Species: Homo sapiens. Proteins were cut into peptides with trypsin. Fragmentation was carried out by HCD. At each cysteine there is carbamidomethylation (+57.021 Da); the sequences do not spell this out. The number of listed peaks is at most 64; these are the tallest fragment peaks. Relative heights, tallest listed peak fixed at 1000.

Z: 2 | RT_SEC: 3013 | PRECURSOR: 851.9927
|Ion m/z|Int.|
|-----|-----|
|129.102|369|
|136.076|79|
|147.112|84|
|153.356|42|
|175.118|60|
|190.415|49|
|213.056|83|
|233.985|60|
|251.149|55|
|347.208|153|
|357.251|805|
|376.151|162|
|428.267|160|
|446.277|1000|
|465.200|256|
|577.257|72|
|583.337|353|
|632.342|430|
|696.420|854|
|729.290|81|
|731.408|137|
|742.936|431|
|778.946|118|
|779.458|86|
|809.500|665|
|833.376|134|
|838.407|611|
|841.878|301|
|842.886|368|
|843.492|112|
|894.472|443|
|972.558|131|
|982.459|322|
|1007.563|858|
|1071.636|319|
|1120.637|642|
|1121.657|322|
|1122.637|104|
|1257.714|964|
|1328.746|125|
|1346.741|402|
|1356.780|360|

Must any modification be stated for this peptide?
Modifications to report: none.

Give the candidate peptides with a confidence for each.
FAKVHILYVGSMPLK
Match probability: 99%
Also possible: -

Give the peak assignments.
- y1-H2O, 129.102
- immonium Y, 136.076
- y1, 147.112
- HI internal, 251.149
- b3, 347.208
- y3, 357.251
- b4-H2O, 428.267
- b4, 446.277
- b5, 583.337
- y6, 632.342
- b6, 696.420
- y7, 731.408
- y13^2, 742.936
- b14^2, 778.946
- b7, 809.500
- precursor-NH3^2, 843.492
- y8, 894.472
- b8, 972.558
- y9, 1007.563
- b9, 1071.636
- y10, 1120.637
- y11, 1257.714
- b12, 1346.741
- y12, 1356.780

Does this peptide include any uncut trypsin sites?
Yes; the enzyme missed 1, after K3.

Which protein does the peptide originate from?
Exosome complex component CSL4 (EXOSC1, Q9Y3B2), residues 82 to 96.